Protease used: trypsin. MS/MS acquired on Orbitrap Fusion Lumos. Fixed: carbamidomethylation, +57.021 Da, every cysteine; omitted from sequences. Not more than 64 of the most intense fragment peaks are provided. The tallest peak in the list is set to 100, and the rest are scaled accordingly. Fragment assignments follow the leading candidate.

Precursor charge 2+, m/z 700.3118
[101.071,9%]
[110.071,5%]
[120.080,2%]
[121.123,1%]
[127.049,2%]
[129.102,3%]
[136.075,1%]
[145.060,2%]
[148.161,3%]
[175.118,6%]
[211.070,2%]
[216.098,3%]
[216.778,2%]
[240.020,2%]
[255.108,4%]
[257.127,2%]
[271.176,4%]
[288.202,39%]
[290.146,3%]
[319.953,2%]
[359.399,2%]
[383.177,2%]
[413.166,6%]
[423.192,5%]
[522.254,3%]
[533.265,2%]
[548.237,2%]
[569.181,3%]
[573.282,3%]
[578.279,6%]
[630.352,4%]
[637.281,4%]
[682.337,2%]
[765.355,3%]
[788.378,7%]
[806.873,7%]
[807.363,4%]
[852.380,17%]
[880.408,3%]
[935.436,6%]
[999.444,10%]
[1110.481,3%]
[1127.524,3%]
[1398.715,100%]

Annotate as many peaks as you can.
423.192 (y3 +M[Oxidation]EK); 522.254 (y4 +V); 637.281 (y5 +D); 765.355 (y6 +Q); 383.177 (y6(2+)); 852.380 (y7 +S); 999.444 (y8 +F); 1127.524 (y9 +Q); 145.060 (b2 +GS); 548.237 (b5 +QQF); 129.102 (y1-H2O); 788.378 (y7-CH4SO); 1110.481 (y9-NH3); 127.049 (b2-H2O); 255.108 (b3-H2O); 101.071 (imm Q); 120.080 (imm F)

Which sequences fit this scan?
GSQQFSQDVM[Oxidation]EK, 99%

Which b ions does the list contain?
b2 and b5.

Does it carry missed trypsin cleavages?
Missed cleavages: none.

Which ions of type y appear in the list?
y3, y4, y5, y6, y7, y8 and y9.

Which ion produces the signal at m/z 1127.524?
That peak, m/z 1127.524, is y9: the last 9 residues (QFSQDVMEK), charge 1+.